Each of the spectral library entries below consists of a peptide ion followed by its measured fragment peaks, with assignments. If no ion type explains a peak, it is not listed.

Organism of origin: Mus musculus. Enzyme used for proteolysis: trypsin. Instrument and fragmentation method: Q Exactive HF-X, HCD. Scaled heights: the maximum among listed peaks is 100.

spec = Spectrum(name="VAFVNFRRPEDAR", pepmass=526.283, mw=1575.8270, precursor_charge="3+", Mz=[120.0811, 143.1181, 171.1129, 175.1193, 246.1564, 318.1819, 361.1841, 372.1934, 469.5804, 493.2603, 495.7866, 572.2866, 587.2800, 666.3469, 695.3564, 703.8650, 730.8746, 739.3879], int=[32, 23, 16, 19, 100, 5, 3, 2, 6, 6, 5, 8, 8, 60, 20, 6, 22, 8], assignment=["immonium F", "a(2)", "b(2)", "y(1)", "y(2)", "b(3)", "y(3)", "y(6) 2+", "y(11) 3+", "y(12) 3+", "b(8) 2+", "y(9)-NH3 2+", "y(5)", "b(11) 2+", "y(11)-NH3 2+", "y(11) 2+", "y(12)-NH3 2+", "y(12) 2+"])
Chance of being right: 99%